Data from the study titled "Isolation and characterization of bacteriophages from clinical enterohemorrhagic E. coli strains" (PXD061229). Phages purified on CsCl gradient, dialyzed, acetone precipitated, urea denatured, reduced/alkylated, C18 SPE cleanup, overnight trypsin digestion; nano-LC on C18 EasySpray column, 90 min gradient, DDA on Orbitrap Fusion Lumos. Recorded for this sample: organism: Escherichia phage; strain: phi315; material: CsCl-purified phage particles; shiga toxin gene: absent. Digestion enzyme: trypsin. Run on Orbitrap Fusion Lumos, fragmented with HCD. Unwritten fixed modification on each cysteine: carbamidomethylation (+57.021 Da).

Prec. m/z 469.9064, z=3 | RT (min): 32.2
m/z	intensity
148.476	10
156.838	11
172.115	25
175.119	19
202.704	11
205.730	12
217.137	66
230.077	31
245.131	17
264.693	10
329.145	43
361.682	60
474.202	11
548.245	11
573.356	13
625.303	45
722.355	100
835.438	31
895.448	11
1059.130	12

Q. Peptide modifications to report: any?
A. No modifications to list.

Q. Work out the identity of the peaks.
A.
* 175.119 = y1
* 625.303 = y5
* 722.355 = y6
* 361.682 = y6^2
* 835.438 = y7
* 245.131 = b2
* 474.202 = b4
* 217.137 = a2
* 230.077 = internal ND
* 329.145 = internal NDV
* 548.245 = internal PPTHD

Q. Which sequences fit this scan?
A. MINDVLPPTHDR, very high

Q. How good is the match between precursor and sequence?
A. Referenced to the computed m/z of 469.9065, the error is -0.2 ppm.